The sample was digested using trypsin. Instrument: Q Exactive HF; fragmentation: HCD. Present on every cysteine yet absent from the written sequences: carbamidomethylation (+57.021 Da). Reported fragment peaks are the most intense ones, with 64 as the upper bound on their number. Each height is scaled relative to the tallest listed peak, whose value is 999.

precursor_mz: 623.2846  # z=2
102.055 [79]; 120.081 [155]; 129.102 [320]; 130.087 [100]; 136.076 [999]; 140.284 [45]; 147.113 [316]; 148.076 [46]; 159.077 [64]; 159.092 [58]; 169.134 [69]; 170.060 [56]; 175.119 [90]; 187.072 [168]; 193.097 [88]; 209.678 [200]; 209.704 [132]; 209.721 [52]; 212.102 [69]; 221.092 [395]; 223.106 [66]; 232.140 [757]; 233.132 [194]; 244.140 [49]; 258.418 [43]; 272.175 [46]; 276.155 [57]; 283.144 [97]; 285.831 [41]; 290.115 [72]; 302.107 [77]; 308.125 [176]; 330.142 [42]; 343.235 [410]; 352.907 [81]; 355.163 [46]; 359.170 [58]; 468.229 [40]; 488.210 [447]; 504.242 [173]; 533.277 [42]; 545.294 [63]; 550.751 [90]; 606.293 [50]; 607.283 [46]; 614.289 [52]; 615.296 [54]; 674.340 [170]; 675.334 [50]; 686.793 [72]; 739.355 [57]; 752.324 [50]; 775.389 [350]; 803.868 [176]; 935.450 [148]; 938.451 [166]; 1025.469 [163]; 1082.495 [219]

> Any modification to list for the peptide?
No, none.

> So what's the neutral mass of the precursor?
1244.555 Da; that is (m/z − 1.00728) times 2.

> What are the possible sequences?
YGSYTESDPVK
How sure: 99%

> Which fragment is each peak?
102.06 is E immonium; 129.10 is y1-H2O; 130.09 is y1-NH3; 136.08 is Y immonium; 147.11 is y1; 193.10 is a2; 221.09 is b2; 290.12 is b3-H2O; 308.13 is b3; 343.24 is y3; 504.24 is y9-H2O++; 545.29 is y5; 614.29 is precursor-H2O++; 674.34 is y6; 775.39 is y7; 938.45 is y8; 1025.47 is y9; 1082.50 is y10

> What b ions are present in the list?
b2 and b3.

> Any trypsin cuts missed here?
Count: 0.

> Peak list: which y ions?
y1, y3, y5, y6, y7, y8, y9 and y10.